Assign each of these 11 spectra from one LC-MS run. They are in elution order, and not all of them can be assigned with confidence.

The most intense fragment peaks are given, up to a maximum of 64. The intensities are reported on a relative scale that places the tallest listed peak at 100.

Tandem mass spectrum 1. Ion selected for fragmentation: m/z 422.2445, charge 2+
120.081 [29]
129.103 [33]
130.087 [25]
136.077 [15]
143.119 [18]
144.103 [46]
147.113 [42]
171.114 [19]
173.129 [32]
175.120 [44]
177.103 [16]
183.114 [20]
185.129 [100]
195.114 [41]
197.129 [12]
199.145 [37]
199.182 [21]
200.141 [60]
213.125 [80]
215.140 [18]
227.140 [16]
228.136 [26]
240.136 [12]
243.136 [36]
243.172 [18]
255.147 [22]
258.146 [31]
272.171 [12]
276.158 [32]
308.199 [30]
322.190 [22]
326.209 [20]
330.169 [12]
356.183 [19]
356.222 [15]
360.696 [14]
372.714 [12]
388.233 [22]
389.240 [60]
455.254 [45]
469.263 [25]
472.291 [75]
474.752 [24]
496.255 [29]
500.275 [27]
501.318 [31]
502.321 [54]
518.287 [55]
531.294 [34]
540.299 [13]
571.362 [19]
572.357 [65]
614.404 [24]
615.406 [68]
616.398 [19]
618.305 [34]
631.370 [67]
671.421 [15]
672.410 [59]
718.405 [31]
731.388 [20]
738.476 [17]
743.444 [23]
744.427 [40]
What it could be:
- (+26)-VSIELEK (0.80)
- none of these (0.20)
Annotated peaks: 129.103 = y1-H2O; 130.087 = y1-NH3; 147.113 = y1; 185.129 = a2; 195.114 = b2-H2O; 213.125 = b2; 258.146 = y2-H2O; 276.158 = y2; 308.199 = b3-H2O; 326.209 = b3; 330.169 = int(SIE); 356.222 = int(IEL); 389.240 = y3; 455.254 = b4; 500.275 = y4-H2O; 518.287 = y4; 631.370 = y5; 718.405 = y6

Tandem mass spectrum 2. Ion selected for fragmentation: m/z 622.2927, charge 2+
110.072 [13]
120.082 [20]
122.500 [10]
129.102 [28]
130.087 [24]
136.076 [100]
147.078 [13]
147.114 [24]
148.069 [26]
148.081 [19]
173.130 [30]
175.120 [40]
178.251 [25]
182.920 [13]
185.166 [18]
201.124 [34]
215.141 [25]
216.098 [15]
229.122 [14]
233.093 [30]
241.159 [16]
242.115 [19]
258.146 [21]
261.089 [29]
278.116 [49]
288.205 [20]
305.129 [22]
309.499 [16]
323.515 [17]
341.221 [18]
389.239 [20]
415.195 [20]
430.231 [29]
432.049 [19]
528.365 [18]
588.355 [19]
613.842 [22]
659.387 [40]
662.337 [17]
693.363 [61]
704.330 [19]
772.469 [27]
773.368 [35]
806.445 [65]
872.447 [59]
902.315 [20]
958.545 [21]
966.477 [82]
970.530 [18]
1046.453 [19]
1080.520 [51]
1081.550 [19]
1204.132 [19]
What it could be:
- YNC(cam)LNW(kyn)LEK (0.90)
Modified residues: carbamidomethylation on C3 and oxidation to kynurenine on W6; Formula: C55H82N14O17S; Precursor mass error: +0.4 ppm; Residues whose order the peaks leave open: N5-W6, L7-E8
Annotated peaks: 129.102 = y1-H2O; 130.087 = y1-NH3; 136.076 = immonium Y; 147.114 = y1; 258.146 = y2-H2O; 261.089 = b2-NH3; 278.116 = b2; 389.239 = y3; 693.363 = y5; 806.445 = y6; 966.477 = y7; 1080.520 = y8

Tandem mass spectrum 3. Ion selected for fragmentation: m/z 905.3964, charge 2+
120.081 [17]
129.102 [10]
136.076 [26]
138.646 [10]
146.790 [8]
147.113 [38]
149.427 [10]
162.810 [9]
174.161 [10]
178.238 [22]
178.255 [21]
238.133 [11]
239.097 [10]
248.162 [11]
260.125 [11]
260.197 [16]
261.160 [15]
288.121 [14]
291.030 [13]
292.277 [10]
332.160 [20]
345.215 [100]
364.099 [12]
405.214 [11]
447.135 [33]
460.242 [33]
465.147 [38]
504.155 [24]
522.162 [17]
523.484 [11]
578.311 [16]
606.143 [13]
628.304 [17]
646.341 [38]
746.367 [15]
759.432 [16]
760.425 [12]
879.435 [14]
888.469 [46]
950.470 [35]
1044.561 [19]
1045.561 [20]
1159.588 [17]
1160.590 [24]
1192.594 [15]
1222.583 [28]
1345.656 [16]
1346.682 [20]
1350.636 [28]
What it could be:
- C(pyrocam)GYTGEDGVEISVDPTK (0.70)
- none of these (0.30)
Annotated peaks: 129.102 = y1-H2O; 136.076 = immonium Y; 147.113 = y1; 248.162 = y2; 288.121 = int(TGE); 345.215 = y3; 364.099 = b3; 447.135 = b4-H2O; 460.242 = y4; 465.147 = b4; 504.155 = b5-H2O; 522.162 = b5; 646.341 = y6; 759.432 = y7; 888.469 = y8; 1044.561 = y10; 1045.561 = y10 isotope; 1159.588 = y11; 1160.590 = y11 isotope; 1345.656 = y13

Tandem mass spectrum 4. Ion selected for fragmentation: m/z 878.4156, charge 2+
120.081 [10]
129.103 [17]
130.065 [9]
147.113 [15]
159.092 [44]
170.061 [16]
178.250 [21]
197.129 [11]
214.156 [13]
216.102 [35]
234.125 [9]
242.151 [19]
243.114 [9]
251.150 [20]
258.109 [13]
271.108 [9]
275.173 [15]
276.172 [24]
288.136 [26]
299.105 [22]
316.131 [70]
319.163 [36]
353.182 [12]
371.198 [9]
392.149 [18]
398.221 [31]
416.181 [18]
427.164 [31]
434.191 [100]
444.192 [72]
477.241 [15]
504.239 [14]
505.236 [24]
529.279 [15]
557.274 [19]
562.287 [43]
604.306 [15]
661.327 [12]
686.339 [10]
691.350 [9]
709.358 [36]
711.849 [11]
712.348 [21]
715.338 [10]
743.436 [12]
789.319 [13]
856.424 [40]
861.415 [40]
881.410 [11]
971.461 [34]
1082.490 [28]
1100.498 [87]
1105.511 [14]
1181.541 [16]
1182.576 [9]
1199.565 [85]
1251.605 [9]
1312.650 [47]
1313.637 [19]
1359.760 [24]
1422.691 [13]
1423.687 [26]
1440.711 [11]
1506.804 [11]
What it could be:
- WEQLVEDFFKN(deam)GDK (0.99)
Modified residues: deamidation on N11; Formula: C81H114N18O26; Precursor mass error: +0.8 ppm; Residues whose order the peaks leave open: W1-E2, G12-D13
Annotated peaks: 120.081 = immonium F; 129.103 = y1-H2O; 147.113 = y1; 159.092 = immonium W; 214.156 = int(QL-CO); 242.151 = int(QL); 258.109 = int(EQ); 276.172 = int(FK); 288.136 = a2; 316.131 = b2; 319.163 = y3; 392.149 = int(EDF); 416.181 = y4-H2O; 427.164 = b3-NH3; 434.191 = y4; 444.192 = b3; 529.279 = a4; 557.274 = b4; 562.287 = y5; 691.350 = y6-H2O; 709.358 = y6; 711.849 = y12-H2O²⁺; 712.348 = y12-NH3²⁺; 856.424 = y7; 971.461 = y8; 1082.490 = y9-H2O; 1100.498 = y9; 1199.565 = y10; 1312.650 = y11; 1422.691 = y12-H2O; 1423.687 = y12-NH3; 1440.711 = y12

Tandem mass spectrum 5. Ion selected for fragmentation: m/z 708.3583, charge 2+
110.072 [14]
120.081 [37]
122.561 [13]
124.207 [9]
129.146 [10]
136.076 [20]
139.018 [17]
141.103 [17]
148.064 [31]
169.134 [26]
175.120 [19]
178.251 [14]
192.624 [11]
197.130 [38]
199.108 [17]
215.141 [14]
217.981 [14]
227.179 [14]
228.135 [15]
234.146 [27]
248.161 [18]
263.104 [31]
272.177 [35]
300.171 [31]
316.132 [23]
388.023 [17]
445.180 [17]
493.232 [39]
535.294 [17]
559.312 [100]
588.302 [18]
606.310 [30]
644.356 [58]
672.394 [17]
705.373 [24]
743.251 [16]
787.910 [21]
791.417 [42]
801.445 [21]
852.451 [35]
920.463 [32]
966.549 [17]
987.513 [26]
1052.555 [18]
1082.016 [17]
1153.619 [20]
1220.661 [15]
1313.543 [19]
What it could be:
- FDTSLFVLGSN(deam)SK (0.95)
Modified residues: deamidation on N11; Formula: C64H98N14O22; Precursor mass error: +2.8 ppm; Source protein: Ribosome production factor 2 homolog (Y54E10A.10, Q9N3F0); Residues whose order the peaks leave open: F1-D2, S4-L5, G9-N11, S12-K13
Annotated peaks: 120.081 = immonium F; 234.146 = y2; 263.104 = b2; 493.232 = y5; 588.302 = y6-H2O; 606.310 = y6; 705.373 = y7; 852.451 = y8; 1052.555 = y10; 1153.619 = y11

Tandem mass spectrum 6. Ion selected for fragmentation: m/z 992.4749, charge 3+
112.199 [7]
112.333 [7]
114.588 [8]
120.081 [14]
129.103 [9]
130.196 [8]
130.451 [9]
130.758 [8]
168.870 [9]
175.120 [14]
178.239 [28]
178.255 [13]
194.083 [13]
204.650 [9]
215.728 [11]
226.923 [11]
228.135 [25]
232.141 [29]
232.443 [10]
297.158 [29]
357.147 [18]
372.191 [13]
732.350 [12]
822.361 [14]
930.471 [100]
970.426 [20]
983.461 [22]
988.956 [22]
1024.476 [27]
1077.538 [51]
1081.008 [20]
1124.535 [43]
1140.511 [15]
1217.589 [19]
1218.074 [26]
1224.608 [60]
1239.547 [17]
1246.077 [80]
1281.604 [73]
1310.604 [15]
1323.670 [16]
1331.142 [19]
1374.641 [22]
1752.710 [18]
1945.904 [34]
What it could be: not identified

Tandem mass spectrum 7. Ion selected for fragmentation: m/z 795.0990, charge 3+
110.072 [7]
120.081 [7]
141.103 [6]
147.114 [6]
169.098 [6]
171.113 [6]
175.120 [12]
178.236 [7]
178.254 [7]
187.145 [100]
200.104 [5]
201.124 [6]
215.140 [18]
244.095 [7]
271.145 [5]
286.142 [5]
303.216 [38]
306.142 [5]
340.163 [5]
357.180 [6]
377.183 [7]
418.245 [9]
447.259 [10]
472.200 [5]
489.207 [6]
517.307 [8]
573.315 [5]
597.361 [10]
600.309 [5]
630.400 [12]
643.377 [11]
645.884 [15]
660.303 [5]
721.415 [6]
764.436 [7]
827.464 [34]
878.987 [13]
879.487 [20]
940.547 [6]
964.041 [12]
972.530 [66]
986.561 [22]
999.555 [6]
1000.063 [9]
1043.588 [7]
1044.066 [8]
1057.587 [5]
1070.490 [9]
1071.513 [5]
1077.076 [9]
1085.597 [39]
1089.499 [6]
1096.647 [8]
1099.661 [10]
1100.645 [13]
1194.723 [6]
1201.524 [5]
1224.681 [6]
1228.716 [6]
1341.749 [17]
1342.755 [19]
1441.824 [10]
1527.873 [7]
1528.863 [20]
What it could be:
- TIGNAGLDISVN(deam)QLNEIIVDKR (0.50)
- TIGNAGLDISVNQ(deam)LNEIIVDKR (0.15)
- TIGNAGLDISVNQLN(deam)EIIVDKR (0.15)
- none of these (0.20)
Source protein: Vitellogenin-2 (vit-2, P05690)
Annotated peaks, assuming the first: 171.113 = int(IG); 175.120 = y1; 187.145 = a2; 201.124 = int(IS); 215.140 = b2; 244.095 = int(N(deam)Q); 286.142 = int(GLD); 303.216 = y2; 357.180 = int(N(deam)QL); 418.245 = y3; 517.307 = y4; 630.400 = y5; 721.415 = y12²⁺; 878.987 = y15²⁺; 879.487 = y15²⁺ isotope; 964.041 = y17²⁺; 986.561 = y8; 999.555 = y18²⁺; 1000.063 = y18²⁺ isotope; 1099.661 = y9; 1342.755 = y11; 1441.824 = y12; 1528.863 = y13

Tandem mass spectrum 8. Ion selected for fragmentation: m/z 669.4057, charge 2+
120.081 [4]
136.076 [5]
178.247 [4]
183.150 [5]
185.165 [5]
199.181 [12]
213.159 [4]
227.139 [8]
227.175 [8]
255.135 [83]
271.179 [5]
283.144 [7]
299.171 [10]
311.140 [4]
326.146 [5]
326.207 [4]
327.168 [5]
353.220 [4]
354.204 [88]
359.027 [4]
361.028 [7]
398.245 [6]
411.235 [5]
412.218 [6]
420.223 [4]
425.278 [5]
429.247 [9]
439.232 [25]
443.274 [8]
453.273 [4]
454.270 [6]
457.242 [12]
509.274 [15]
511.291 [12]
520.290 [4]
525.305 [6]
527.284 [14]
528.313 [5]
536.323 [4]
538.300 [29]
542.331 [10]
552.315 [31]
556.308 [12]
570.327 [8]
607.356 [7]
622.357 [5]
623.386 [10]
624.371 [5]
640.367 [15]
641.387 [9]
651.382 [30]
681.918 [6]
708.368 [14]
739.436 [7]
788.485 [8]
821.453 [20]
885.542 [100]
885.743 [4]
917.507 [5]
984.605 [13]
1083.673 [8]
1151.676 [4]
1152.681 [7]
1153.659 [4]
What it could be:
- (+26)-IDVVPSAASLIVK (0.35)
- none of these (0.65)
Annotated peaks: 185.165 = int(IV-CO); 199.181 = int(LI-CO); 213.159 = int(IV); 227.139 = a2; 227.175 = int(LI); 255.135 = b2; 326.207 = a3; 327.168 = int(PSAA); 354.204 = b3; 425.278 = a4; 443.274 = y9²⁺; 453.273 = b4; 527.284 = int(PSAASL); 788.485 = y8; 885.542 = y9; 984.605 = y10; 1083.673 = y11

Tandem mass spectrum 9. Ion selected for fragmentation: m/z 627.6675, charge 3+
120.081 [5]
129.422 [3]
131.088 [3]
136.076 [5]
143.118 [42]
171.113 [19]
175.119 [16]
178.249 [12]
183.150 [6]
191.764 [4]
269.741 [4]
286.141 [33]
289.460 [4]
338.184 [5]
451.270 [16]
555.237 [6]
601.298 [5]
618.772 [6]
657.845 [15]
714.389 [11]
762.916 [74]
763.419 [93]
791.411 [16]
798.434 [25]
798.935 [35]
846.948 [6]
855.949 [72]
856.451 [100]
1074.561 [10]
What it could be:
- GIDAPILLQFPQDIYR plus a sodium ion in place of a proton (+21.982 Da), site not determined (0.90)
Source protein: Intramembrane protease 2 (imp-2, P49049)
Annotated peaks: 120.081 = immonium F; 136.076 = immonium Y; 143.118 = a2; 171.113 = b2; 175.119 = y1; 286.141 = b3; 338.184 = y2; 451.270 = y3; 601.298 = y9²⁺; 657.845 = y10²⁺; 714.389 = y11²⁺; 762.916 = y12²⁺; 763.419 = y12²⁺ isotope; 798.434 = y13²⁺; 798.935 = y13²⁺ isotope; 846.948 = y14-H2O²⁺; 855.949 = y14²⁺; 856.451 = y14²⁺ isotope

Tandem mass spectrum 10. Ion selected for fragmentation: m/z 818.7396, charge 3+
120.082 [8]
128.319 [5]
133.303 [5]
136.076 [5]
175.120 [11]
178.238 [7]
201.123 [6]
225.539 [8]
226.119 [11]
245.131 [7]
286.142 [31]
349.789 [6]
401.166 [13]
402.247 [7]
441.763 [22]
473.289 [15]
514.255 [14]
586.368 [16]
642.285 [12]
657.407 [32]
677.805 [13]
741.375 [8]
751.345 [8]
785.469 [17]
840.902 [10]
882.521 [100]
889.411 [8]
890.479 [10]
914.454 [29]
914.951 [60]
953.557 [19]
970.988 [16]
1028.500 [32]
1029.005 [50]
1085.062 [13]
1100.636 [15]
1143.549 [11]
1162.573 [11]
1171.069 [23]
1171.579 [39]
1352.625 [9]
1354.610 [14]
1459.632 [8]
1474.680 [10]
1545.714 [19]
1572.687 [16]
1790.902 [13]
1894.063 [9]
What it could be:
- IGDIDIFEVNEAFAPQALAVQR + a potassium ion in place of a proton (+37.956 Da) (site open) (0.90)
Source protein: 3-ketoacyl-CoA thiolase, mitochondrial (acaa-2, O45552)
Annotated peaks: 120.082 = immonium F; 175.120 = y1; 226.119 = int(PQ); 286.142 = b3; 402.247 = y3; 441.763 = y8²⁺; 473.289 = y4; 514.255 = b5; 586.368 = y5; 657.407 = y6; 785.469 = y7; 840.902 = y15²⁺; 882.521 = y8; 914.454 = y16²⁺; 914.951 = y16²⁺ isotope; 953.557 = y9; 970.988 = y17²⁺; 1028.500 = y18²⁺; 1029.005 = y18²⁺ isotope; 1085.062 = y19²⁺; 1100.636 = y10; 1162.573 = y21-NH3²⁺; 1171.069 = y21²⁺; 1171.579 = y21²⁺ isotope; 1354.610 = b12; 1572.687 = b14

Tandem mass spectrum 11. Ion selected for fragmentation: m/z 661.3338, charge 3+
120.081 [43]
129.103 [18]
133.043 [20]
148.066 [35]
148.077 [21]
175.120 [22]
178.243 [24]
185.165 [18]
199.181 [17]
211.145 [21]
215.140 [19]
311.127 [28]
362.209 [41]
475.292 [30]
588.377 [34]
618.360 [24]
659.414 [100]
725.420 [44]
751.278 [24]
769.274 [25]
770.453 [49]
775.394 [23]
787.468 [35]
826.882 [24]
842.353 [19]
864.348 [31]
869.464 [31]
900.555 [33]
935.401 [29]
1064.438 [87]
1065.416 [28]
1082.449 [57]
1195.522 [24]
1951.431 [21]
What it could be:
- EDC(cam)QTLIAELQALLNTK plus a sodium ion in place of a proton (+21.982 Da), site not determined (0.90)
Source protein: Intermediate filament protein ifb-2 (ifb-2, Q19286)
Annotated peaks: 129.103 = y1-H2O; 133.043 = immonium C(cam); 215.140 = int(TL); 362.209 = y3; 475.292 = y4; 588.377 = y5; 618.360 = y11²⁺; 659.414 = y6; 725.420 = y13²⁺; 770.453 = y7-NH3; 787.468 = y7; 869.464 = y15²⁺; 900.555 = y8; 1064.438 = b9-H2O; 1065.416 = b9-NH3; 1082.449 = b9; 1195.522 = b10

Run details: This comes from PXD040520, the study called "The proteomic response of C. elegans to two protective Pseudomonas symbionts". The specimen is from Caenorhabditis elegans. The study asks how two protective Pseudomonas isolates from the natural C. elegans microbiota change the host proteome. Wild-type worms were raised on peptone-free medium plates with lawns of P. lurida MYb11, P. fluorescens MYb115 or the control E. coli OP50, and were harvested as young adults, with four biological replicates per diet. Sample conditions: material: whole body; genotype: wild type; treatment: Pseudomonas lurida MYb11; time: 12 h post L4 (young adult); medium: peptone-free medium plates. Digested with trypsin. Note that the data were acquired on Orbitrap Fusion Lumos with HCD fragmentation.